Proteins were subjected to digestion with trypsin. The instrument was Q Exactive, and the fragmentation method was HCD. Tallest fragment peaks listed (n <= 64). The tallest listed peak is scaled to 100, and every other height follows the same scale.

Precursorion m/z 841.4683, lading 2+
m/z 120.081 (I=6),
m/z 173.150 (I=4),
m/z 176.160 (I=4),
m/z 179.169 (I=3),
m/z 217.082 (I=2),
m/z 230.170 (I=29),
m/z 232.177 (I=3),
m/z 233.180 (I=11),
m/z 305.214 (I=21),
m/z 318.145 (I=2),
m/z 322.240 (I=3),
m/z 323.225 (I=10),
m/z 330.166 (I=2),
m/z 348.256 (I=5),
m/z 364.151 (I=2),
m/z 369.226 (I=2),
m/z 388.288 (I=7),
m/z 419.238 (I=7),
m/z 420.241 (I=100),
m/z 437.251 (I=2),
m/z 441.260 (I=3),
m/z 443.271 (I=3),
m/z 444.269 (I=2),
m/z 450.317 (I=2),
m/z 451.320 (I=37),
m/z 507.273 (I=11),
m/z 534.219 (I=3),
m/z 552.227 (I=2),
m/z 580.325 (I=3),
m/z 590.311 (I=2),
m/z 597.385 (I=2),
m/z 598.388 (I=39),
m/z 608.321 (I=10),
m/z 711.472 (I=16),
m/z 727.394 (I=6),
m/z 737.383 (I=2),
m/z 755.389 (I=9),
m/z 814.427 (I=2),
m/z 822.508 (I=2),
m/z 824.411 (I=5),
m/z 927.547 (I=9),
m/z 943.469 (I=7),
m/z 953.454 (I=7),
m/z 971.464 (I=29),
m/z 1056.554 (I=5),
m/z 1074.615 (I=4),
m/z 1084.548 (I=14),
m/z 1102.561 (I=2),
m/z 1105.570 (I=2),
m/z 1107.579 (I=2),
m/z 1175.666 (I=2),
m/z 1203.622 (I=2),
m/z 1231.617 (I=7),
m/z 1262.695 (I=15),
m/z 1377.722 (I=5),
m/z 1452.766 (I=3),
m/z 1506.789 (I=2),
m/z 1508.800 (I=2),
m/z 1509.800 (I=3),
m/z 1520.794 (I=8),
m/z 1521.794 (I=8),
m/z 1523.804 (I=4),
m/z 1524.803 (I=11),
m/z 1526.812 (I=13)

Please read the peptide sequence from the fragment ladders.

At charge 2+, a precursor m/z of 841.4683 gives a neutral mass of 1680.922 Da.

y-ion series, C-terminus onward, starting at 19.018 (water plus a proton):
y1 451.320: +432.302 = K(+304.21)
y2 598.388: +147.068 = F
y3 711.472: +113.084 = L/I
y5 927.547: +216.075 = a gap (could be D + T, or E + S, in either order)
y6 1074.615: +147.068 = F
y7 1175.666: +101.051 = T
y8 1262.695: +87.029 = S
What remains between the final y ion and the whole peptide (MH+)? 419.23 = a mass that would fit D, after taking off the terminal +304.21

The b-ion series, read from the N-terminus, with a start of 1.007 (one proton):
b1 420.241: +419.234 = a mass that would fit D, after taking off the terminal +304.21
b2 507.273: +87.032 = S
b3 608.321: +101.048 = T
b4 755.389: +147.068 = F
b6 971.464: +216.075 = a gap (could be D + T, or E + S, in either order)
b7 1084.548: +113.084 = L/I
b8 1231.617: +147.069 = F
Last b ion to whole peptide (MH+, less water): 432.30 = K(+304.21)

Partial sequence: [gap 419.234]STF[gap 216.075]LFK[+304.2071]. Read L as L or I.

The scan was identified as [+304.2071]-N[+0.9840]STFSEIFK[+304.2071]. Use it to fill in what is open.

- [+304.2071]-N[+0.9840]: calculated 419.234, observed 419.234
- SE: calculated 216.075, observed 216.075
The peptide's calculated mass is 1680.922 Da.

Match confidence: confident, 99%
Peak labels: 420.241 -> b1; 598.388 -> y2; 451.320 -> y1; 971.464 -> b6; 305.214 -> tag ion; 711.472 -> y3; 1262.695 -> y8; 1084.548 -> b7; 507.273 -> b2; 608.321 -> b3; 755.389 -> b4; 927.547 -> y5; 953.454 -> b6-H2O; 1231.617 -> b8; 943.469 -> a6; 120.081 -> immonium F; 727.394 -> a4; 1056.554 -> a7; 824.411 -> b5-H2O; 1074.615 -> y6; 580.325 -> a3; 1203.622 -> a8; 1175.666 -> y7; 217.082 -> internal-SE; 590.311 -> b3-H2O; 330.166 -> internal-SEI; 364.151 -> internal-FSE; 822.508 -> y4-H2O; 737.383 -> b4-H2O